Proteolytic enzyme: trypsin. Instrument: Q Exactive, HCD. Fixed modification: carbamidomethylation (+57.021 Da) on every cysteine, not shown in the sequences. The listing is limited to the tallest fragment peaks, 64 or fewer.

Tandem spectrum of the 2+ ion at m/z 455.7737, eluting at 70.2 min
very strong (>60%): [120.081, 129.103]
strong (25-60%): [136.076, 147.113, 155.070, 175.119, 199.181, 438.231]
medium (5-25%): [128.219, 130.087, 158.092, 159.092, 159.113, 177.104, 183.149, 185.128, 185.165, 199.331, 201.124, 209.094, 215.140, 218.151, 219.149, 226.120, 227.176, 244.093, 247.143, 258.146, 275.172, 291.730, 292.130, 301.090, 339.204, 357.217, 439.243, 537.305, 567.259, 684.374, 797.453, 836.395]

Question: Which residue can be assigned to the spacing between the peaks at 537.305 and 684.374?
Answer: The match is phenylalanine (F): gap 147.069, residue mass 147.068.

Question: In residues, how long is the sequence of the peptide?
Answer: Residues: 8.

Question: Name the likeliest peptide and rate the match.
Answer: LLFVYGAK, probability 0.99

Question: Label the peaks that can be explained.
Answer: 147.113 -> y1; 218.151 -> y2; 275.172 -> y3; 438.231 -> y4; 537.305 -> y5; 684.374 -> y6; 797.453 -> y7; 227.176 -> b2; 129.103 -> y1-H2O; 130.087 -> y1-NH3; 201.124 -> y2-NH3; 258.146 -> y3-NH3; 199.181 -> a2; 219.149 -> int. FV-CO; 247.143 -> int. FV; 292.130 -> int. YGA; 120.081 -> immonium F; 136.076 -> immonium Y

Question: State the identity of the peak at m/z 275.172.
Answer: For m/z 275.172, the assignment is y3: the last 3 residues (GAK), charge 1+.

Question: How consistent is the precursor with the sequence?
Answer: Theoretical m/z 455.7735; mass error +0.5 ppm.